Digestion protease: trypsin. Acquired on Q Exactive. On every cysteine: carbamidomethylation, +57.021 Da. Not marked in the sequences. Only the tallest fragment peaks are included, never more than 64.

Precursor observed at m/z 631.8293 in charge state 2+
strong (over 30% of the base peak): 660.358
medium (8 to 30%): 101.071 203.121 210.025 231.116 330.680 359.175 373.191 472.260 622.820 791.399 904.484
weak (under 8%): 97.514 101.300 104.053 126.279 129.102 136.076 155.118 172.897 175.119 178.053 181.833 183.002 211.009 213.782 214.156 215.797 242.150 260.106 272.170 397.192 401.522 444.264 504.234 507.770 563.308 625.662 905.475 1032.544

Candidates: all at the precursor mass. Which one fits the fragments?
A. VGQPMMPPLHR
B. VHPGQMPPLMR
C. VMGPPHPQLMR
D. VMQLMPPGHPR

Answer: D
b and y ions that find a matching peak: 1 for A, 1 for B, 3 for C and 11 for D.

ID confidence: 99%
Peak identities: 101.071 is immonium Q; 104.053 is immonium M; 175.119 is y1; 203.121 is a2; 214.156 is int(QL-CO); 231.116 is b2; 242.150 is int(QL); 260.106 is int(MQ); 272.170 is y2; 330.680 is y6^2; 359.175 is b3; 373.191 is int(MQL); 444.264 is a4; 472.260 is b4; 504.234 is int(MQLM); 563.308 is y5; 622.820 is p-H2O^2; 660.358 is y6; 791.399 is y7; 904.484 is y8; 1032.544 is y9